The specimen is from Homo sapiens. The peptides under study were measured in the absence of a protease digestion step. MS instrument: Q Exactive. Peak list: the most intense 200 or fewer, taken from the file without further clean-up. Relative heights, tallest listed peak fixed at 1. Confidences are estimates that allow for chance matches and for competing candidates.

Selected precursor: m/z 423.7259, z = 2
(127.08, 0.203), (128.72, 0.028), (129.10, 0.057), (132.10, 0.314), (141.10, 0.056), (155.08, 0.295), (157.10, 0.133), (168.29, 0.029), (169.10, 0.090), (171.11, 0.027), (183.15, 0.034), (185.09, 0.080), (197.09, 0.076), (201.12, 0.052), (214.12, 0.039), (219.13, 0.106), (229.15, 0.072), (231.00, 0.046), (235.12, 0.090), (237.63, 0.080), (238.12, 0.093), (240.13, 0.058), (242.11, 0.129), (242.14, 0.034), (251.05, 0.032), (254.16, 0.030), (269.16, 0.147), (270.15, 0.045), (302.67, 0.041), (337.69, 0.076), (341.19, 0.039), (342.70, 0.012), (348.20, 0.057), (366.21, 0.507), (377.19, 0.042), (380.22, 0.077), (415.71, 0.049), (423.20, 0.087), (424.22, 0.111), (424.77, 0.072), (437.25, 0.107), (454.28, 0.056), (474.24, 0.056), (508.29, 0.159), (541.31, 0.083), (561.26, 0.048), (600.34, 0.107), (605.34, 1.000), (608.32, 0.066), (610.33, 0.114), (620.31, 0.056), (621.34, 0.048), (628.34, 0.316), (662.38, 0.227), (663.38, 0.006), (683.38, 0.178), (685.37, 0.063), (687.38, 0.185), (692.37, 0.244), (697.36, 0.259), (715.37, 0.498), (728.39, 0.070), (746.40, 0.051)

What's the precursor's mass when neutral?
In daltons, 845.437, from (m/z − 1.00728) × 2.

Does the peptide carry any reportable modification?
No reportable modification.

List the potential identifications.
GPSPAAPHL (prob. 99%)

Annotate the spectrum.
[(127.08, "a2"), (132.10, "y1"), (141.10, "int PA-CO"), (155.08, "b2"), (157.10, "int PS-CO"), (169.10, "int PA"), (185.09, "int PS"), (214.12, "a3"), (235.12, "int PH"), (240.13, "int PAA"), (242.11, "b3"), (269.16, "y2"), (337.69, "y7-H2O++"), (348.20, "y3-H2O"), (366.21, "y3"), (377.19, "int AAPH"), (437.25, "y4"), (474.24, "int PAAPH"), (508.29, "y5"), (605.34, "y6"), (692.37, "y7")]